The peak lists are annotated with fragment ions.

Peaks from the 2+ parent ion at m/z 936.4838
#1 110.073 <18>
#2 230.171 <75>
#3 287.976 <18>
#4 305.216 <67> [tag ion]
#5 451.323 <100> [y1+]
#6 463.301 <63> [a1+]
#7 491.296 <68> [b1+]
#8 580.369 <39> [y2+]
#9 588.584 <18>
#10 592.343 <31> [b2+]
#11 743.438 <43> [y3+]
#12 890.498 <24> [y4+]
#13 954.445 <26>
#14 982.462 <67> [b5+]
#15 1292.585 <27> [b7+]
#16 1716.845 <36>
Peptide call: [TMTpro]-WTC[Carbamidomethyl]TEFYEK[TMTpro], probability 99%
Modifications: a TMTpro tag on the N-terminus, carbamidomethylation on C3 and a TMTpro tag on K9
Molecular formula: C74[13C]14H128N14[15N]4O24S
Theoretical neutral mass: 1870.9421 Da
Bond coverage: 6 of 8
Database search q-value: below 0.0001
From protein: TSC22 domain family protein 1 (Tsc22d1, P62500)
Residues: 429-437
Species: Mus musculus
Precursor neutral mass: 1870.953 Da
Residues whose order the peaks leave open: C3-E5

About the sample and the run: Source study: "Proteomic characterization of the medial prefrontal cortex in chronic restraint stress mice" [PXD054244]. Source species: Mus musculus. Sample details: material: medial prefrontal cortex. The protease used was trypsin. Data acquired on Orbitrap Fusion Lumos.